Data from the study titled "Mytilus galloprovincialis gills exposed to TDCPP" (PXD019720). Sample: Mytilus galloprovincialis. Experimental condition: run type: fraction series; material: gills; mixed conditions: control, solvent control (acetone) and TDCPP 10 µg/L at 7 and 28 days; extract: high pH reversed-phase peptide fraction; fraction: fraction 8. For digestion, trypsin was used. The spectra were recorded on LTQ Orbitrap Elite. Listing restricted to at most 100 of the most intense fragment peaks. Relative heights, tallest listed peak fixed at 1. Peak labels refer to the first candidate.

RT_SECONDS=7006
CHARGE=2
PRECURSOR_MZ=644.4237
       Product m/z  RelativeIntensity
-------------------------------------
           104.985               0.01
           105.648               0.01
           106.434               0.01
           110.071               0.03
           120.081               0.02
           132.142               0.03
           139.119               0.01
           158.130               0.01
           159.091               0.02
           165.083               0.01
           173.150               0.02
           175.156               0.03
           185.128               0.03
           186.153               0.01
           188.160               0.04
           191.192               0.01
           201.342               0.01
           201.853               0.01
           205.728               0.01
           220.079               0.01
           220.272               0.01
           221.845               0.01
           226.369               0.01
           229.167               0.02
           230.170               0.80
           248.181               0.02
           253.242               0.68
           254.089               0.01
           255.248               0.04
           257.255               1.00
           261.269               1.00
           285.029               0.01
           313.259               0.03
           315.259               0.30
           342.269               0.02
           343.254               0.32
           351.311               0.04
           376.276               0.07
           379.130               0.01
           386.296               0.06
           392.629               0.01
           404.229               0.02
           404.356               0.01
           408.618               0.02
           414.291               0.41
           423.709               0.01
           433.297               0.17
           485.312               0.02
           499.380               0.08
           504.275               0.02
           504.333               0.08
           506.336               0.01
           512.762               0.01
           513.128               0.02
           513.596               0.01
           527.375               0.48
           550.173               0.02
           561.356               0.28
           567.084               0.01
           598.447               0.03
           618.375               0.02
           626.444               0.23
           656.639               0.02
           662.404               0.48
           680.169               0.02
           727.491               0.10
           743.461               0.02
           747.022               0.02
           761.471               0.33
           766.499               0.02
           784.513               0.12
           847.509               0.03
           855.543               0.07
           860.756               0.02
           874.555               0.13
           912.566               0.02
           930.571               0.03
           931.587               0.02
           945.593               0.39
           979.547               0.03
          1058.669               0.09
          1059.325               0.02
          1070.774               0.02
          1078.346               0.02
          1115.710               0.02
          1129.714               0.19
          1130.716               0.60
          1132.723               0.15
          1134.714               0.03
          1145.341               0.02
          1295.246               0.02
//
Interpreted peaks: 185.13 int(AL), 230.17 cleaved tag, 315.26 a1, 343.25 b1, 376.28 y1, 386.30 a2, 414.29 b2, 433.30 y2, 499.38 a3, 504.33 y3, 527.38 b3, 561.36 y4, 598.45 a4, 626.44 b4, 662.40 y5, 727.49 b5, 743.46 y6-H2O, 761.47 y6, 766.50 b6-H2O, 784.51 b6, 855.54 b7, 874.56 y7, 912.57 b8, 945.59 y8
Best match: [+229.1629]-IALVTGAGK[+229.1629] (99%)
Modifications: a TMT 6/10/11-plex tag on the N-terminus and a TMT 6/10/11-plex tag on K9
Formula: C53[13C]8H108N12[15N]2O15
Calculated monoisotopic mass: 1286.8328 Da
Order taken from the database: none